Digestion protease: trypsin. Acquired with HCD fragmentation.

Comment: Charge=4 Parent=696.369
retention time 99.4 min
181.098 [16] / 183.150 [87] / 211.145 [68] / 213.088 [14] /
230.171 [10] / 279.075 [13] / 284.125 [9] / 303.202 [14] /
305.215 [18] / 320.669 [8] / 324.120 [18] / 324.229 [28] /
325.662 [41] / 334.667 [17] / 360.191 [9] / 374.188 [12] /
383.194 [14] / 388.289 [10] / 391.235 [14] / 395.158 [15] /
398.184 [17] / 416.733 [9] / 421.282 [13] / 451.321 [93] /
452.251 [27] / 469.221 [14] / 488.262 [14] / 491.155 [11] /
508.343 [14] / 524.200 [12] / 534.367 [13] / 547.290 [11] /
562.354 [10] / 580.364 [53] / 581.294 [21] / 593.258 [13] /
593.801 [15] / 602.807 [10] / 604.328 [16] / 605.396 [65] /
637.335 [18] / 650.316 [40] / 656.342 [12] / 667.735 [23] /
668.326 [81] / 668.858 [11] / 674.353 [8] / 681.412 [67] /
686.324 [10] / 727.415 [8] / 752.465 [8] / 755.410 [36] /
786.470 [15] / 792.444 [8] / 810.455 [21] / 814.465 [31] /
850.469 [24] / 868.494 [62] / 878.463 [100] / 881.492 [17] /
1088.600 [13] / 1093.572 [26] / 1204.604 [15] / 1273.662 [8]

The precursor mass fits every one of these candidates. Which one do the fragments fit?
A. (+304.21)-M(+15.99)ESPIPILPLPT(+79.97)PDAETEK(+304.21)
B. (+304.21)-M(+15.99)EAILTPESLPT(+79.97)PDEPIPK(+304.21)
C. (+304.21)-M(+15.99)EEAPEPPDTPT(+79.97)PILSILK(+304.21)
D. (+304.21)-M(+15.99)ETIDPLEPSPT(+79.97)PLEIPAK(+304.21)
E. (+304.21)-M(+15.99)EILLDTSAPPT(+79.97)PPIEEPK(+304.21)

Pick A, (+304.21)-M(+15.99)ESPIPILPLPT(+79.97)PDAETEK(+304.21). Number of matched b and y ions: 13 for A, 3 for B, 3 for C, 3 for D and 3 for E.

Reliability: 99%
Ion assignments:
- y1, 451.321
- y2, 580.364
- y3, 681.412
- y4, 810.455
- y5, 881.492
- y7, 1093.572
- y7++, 547.290
- y9++, 686.324
- b1, 452.251
- b2, 581.294
- b3, 668.326
- b5, 878.463
- b7, 1088.600
- y2-H2O, 562.354
- y4-H2O, 792.444
- y9-H3PO4, 1273.662
- y9-H3PO4++, 637.335
- b3-CH4SO, 604.328
- b3-H2O, 650.316
- b5-CH4SO, 814.465
- a5, 850.469
- int. PI-CO, 183.150
- int. PI, 211.145
- int. PD, 213.088
- int. PT(+79.97), 279.075
- int. PDA, 284.125
- int. IPI, 324.229
- int. PIPI, 421.282
- int. PT(+79.97)PD, 491.155
- int. PIPIL, 534.367
- intact tag, 305.215
Likely also present: (+304.21)-MYGVLPWNAFPGK(+304.21), charge 3, m/z 696.73; its peaks: y2 508.343, y3 605.396, b3 656.342, y4 752.465, b4 755.410, b5 868.494